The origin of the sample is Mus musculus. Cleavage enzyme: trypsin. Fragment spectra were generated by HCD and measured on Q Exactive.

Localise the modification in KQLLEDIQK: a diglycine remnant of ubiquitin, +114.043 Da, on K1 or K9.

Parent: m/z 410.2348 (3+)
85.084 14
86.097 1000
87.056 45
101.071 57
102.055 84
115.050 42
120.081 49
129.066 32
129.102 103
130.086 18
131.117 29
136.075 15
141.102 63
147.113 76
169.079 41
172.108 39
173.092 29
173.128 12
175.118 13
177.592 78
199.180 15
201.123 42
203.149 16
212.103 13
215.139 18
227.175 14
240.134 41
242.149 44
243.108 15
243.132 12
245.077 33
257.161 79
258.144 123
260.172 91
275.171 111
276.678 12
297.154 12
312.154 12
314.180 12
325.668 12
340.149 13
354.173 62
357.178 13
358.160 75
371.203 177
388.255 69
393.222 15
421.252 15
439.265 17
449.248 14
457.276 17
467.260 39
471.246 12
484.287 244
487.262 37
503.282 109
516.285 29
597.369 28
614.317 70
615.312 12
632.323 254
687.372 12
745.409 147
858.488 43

Localization to K1 is in line with b2 at 371.203, b3 at 484.287 and y5 at 632.323; localization to K9 is not. It sits on K1: K(gg)QLLEDIQK.

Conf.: 0.99
Fragment matches: imm. L/I 86.097, imm. Q 101.071, imm. E 102.055, y1-H2O 129.102, y1-NH3 130.086, y1 147.113, b2-NH3^2 177.592, internal LL-CO 199.180, internal LE-CO 215.139, internal LL 227.175, internal QL 242.149, internal LE 243.132, internal ED 245.077, y2-H2O 257.161, y2-NH3 258.144, y2 275.171, internal LED-H2O 340.149, b2-NH3 354.173, internal DIQ 357.178, internal LED 358.160, b2 371.203, y3 388.255, b3-NH3 467.260, internal LLED 471.246, b3 484.287, y4 503.282, b4 597.369, y5-H2O 614.317, y5 632.323, y6 745.409, y7 858.488